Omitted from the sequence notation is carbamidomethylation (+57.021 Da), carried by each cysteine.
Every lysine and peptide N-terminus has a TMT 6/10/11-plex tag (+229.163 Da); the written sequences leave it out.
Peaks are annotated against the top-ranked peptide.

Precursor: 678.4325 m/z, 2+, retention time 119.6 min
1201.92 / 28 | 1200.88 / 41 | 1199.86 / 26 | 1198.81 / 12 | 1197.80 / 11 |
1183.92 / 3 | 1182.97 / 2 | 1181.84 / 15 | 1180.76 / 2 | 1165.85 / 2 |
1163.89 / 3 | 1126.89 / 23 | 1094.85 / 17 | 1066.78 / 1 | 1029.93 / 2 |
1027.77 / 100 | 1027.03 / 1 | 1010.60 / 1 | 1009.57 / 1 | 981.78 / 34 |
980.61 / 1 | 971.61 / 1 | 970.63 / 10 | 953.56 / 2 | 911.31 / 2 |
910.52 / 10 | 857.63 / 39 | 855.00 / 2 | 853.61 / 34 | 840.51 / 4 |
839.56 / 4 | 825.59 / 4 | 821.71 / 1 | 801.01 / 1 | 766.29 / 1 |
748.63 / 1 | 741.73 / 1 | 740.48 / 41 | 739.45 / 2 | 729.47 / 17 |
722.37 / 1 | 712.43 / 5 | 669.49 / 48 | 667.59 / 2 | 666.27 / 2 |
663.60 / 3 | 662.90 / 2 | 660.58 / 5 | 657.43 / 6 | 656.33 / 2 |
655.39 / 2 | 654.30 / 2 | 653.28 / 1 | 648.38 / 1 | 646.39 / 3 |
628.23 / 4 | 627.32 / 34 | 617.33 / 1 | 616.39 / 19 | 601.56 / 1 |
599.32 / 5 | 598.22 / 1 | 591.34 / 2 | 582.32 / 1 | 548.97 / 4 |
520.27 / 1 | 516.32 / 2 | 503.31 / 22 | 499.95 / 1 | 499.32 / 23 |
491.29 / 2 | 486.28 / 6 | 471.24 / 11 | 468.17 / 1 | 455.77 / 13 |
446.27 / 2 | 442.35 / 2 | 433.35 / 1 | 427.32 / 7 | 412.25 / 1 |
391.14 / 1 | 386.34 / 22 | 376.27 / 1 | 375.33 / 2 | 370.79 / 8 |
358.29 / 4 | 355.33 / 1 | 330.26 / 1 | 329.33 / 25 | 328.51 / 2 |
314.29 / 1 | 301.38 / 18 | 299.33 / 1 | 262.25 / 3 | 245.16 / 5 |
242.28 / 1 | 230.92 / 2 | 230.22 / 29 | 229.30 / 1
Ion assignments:
y2 +SR 262.25
y4 +AI 446.27
y5 +G 503.31
y6 +I 616.39
y7 +L 729.47
y8 +Q 857.63
y9 +I 970.63
y10 +G 1027.77
b1 +V 329.33
b2 +G 386.34
b3 +I 499.32
b4 +Q 627.32
b5 +L 740.48
b6 +I 853.61
b7 +G 910.52
b8 +A 981.78
b9 +I 1094.85
b10 +S 1181.84
y2-NH3 245.16
y5-NH3 486.28
y8-H2O 839.56
y8-NH3 840.51
b10-H2O 1163.89
a1 301.38
a3 471.24
a6 825.59
p-H2O 2+ 669.49
y6 isotope 617.33
b4 isotope 628.23
y9 isotope 971.61
b10 isotope 1182.97
Leading candidate: VGIQLIGAISR
Conf.: high
Modified residues: only the fixed ones
Theoretical neutral mass: 1354.8499 Da
Explained intensity: 65%
Bonds covered: 10 of 10

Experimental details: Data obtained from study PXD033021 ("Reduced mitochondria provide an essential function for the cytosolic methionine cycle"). Species sampled: Paratrimastix pyriformis. Sample details: material: cells; tmt channels: differential centrifugation subcellular fractions (LOPIT). Enzyme: trypsin. Fragmentation was carried out by CID, with Orbitrap Fusion as the instrument. Expect fragment mass errors of up to 0.5 m/z.